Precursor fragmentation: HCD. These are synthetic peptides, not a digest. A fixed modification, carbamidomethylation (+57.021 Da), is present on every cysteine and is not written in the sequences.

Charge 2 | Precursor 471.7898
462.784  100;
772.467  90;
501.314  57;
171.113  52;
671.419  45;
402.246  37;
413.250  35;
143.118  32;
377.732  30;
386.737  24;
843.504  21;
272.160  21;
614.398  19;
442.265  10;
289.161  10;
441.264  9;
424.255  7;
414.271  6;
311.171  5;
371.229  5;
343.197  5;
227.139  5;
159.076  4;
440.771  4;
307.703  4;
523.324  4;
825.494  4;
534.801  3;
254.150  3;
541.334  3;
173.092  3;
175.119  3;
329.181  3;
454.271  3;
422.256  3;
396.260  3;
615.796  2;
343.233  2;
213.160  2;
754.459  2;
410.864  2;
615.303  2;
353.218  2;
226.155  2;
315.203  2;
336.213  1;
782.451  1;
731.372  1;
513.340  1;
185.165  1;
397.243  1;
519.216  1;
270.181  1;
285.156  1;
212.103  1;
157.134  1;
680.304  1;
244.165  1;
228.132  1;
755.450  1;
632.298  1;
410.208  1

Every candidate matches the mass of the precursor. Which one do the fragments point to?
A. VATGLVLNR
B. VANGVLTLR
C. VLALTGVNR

Answer: A
Per candidate, the matched b and y ions number 17 for A, 7 for B and 5 for C.

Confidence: firm, 99%
Fragment ions: 143.118 = a(2); 159.076 = int. TG; 171.113 = b(2); 173.092 = int. AT; 175.119 = y(1); 185.165 = int. LV-28; 213.160 = int. LV; 228.132 = int. LN; 244.165 = a(3); 254.150 = b(3)-18; 270.181 = int. GLV; 272.160 = b(3); 289.161 = y(2); 307.703 = y(5)^2+; 311.171 = b(4)-18; 329.181 = b(4); 336.213 = y(6)^2+; 343.197 = int. ATGL; 371.229 = int. TGLV; 377.732 = y(7)-18^2+; 386.737 = y(7)^2+; 402.246 = y(3); 413.250 = y(8)-18^2+; 414.271 = a(5); 422.256 = y(8)^2+; 424.255 = b(5)-18; 442.265 = b(5); 462.784 = parent-18^2+; 501.314 = y(4); 513.340 = a(6); 523.324 = b(6)-18; 541.334 = b(6); 614.398 = y(5); 671.419 = y(6); 754.459 = y(7)-18; 772.467 = y(7); 825.494 = y(8)-18; 843.504 = y(8)